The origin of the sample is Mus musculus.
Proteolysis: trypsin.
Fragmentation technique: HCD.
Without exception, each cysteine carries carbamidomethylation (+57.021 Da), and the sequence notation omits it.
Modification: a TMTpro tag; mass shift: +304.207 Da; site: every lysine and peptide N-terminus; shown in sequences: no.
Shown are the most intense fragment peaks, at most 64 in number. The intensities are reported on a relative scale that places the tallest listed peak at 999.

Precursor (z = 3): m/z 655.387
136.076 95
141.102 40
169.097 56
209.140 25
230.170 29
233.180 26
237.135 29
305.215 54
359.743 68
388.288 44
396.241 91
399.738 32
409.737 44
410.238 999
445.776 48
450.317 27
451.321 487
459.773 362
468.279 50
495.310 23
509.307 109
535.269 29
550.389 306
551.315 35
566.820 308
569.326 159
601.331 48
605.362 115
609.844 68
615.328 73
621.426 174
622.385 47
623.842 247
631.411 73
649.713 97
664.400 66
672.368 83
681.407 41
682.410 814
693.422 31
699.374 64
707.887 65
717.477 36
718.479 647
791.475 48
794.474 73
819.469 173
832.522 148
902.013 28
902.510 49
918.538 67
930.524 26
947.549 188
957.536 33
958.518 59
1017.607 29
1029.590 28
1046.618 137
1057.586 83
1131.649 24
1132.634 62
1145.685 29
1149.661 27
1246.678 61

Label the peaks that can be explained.
| m/z | ion |
|---|---|
| 136.076 | Imm-Y |
| 141.102 | int(PA-CO) |
| 169.097 | int(PA) |
| 209.140 | int(HV-CO) |
| 237.135 | int(HV) |
| 305.215 | intact tag |
| 359.743 | y4++ |
| 410.238 | b4++ |
| 451.321 | y1 |
| 459.773 | b5++ |
| 468.279 | b1 |
| 509.307 | b6++ |
| 550.389 | y2 |
| 551.315 | b2-H2O |
| 566.820 | b7++ |
| 569.326 | b2 |
| 615.328 | b8-NH3++ |
| 621.426 | y3 |
| 623.842 | b8++ |
| 649.713 | precursor-NH3+++ |
| 664.400 | b3-H2O |
| 672.368 | b9++ |
| 682.410 | b3 |
| 699.374 | b10-NH3++ |
| 707.887 | b10++ |
| 718.479 | y4 |
| 791.475 | a4 |
| 819.469 | b4 |
| 832.522 | y5 |
| 918.538 | b5 |
| 930.524 | y6-NH3 |
| 947.549 | y6 |
| 1017.607 | b6 |
| 1029.590 | y7-NH3 |
| 1046.618 | y7 |
| 1132.634 | b7 |
| 1145.685 | y8 |
| 1246.678 | b8 |

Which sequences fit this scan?
YTLHVVDNPAVK, probability 99%

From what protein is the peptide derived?
eEF1A lysine and N-terminal methyltransferase (Mettl13, Q91YR5), residues 282 to 293.

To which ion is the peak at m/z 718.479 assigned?
The ion y4 gives the peak at m/z 718.479; it corresponds to the last 4 residues (PAVK), charge 1+.

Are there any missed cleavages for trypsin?
No missed sites.